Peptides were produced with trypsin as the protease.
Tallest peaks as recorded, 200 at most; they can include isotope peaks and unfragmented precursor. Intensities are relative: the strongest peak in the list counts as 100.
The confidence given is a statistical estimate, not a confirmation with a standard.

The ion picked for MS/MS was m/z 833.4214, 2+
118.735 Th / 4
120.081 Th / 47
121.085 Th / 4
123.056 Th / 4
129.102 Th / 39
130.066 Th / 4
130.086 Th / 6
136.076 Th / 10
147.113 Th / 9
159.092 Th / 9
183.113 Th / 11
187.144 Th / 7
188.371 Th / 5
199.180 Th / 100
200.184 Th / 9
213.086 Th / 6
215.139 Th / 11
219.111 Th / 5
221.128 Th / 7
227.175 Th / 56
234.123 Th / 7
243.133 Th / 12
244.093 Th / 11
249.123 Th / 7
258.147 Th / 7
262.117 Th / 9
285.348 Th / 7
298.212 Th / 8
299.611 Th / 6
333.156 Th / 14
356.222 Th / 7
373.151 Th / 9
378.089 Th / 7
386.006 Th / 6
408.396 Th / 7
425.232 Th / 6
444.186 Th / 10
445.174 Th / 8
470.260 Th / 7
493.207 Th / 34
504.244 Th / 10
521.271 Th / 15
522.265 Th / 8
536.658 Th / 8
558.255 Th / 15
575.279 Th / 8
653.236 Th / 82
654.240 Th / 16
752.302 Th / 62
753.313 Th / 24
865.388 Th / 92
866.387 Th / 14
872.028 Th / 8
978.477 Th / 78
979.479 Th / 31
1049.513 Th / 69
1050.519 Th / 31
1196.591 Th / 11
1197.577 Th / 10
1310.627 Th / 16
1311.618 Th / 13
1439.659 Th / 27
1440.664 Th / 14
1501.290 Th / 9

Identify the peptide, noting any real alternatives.
ILENFALLVC(cam)GC(cam)EK - high, 99%

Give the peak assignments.
120.081: immonium F
121.085: immonium F isotope
129.102: y1-H2O
130.086: y1-NH3
147.113: y1
199.180: a2
200.184: a2 isotope
215.139: internal LE-CO
219.111: internal FA
227.175: b2
234.123: internal NF-CO
243.133: internal LE
244.093: internal EN
258.147: y2-H2O
262.117: internal NF
298.212: internal ALL
333.156: internal NFA
356.222: b3
378.089: internal C(cam)GC(cam)
470.260: b4
493.207: y4
504.244: internal LENF
653.236: y5
654.240: y5 isotope
752.302: y6
865.388: y7
866.387: y7 isotope
978.477: y8
979.479: y8 isotope
1049.513: y9
1050.519: y9 isotope
1196.591: y10
1310.627: y11
1439.659: y12
1440.664: y12 isotope

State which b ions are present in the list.
b2, b3 and b4.

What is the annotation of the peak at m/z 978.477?
The m/z 978.477 peak is y8, meaning the last 8 residues (LLVCGCEK), charge 1+.

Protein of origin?
GMP synthase [glutamine-hydrolyzing] (guaA, O25165, Helicobacter pylori), residues 175 to 188.

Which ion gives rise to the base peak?
The ion observed at m/z 199.180 is a2. It represents the first 2 residues (IL), charge 1+, minus CO.